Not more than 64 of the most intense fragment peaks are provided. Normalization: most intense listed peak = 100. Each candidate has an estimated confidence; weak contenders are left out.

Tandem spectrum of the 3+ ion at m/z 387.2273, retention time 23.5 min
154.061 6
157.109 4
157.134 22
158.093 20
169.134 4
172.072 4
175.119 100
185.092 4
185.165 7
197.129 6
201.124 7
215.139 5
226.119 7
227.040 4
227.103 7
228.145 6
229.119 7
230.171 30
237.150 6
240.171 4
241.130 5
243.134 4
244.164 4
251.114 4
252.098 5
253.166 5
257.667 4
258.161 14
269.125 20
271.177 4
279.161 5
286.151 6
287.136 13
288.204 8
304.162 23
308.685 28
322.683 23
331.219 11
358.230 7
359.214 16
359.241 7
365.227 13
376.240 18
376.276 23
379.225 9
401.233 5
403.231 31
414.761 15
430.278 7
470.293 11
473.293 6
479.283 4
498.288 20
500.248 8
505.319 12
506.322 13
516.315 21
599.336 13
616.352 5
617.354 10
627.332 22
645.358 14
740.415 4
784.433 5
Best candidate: [+229.1629]-ERELVER, confident
Chemical formula: C46[13C]4H87N14[15N]O16
Theoretical neutral mass: 1158.6560 Da
Matched intensity: 54%
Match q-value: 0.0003
Neutral mass: 1158.660 Da
Interpreted peaks: 175.119: y1, 304.162: y2, 403.231: y3, 516.315: y4, 645.358: y5, 401.233: y6 2+, 359.214: b1, 258.161: b2 2+, 322.683: b3 2+, 379.225: b4 2+, 157.109: y1-H2O, 158.093: y1-NH3, 286.151: y2-H2O, 287.136: y2-NH3, 784.433: y6-NH3, 498.288: b2-NH3, 627.332: b3-NH3, 740.415: b4-NH3, 331.219: a1, 201.124: internal-VE-CO, 215.139: internal-EL-CO, 229.119: internal-VE, 243.134: internal-EL, 230.171: whole tag

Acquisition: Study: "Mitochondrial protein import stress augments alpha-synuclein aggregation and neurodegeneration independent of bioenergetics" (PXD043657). The biological source of the sample is Mus musculus. The sample was digested using trypsin. Recorded on Orbitrap Fusion Lumos.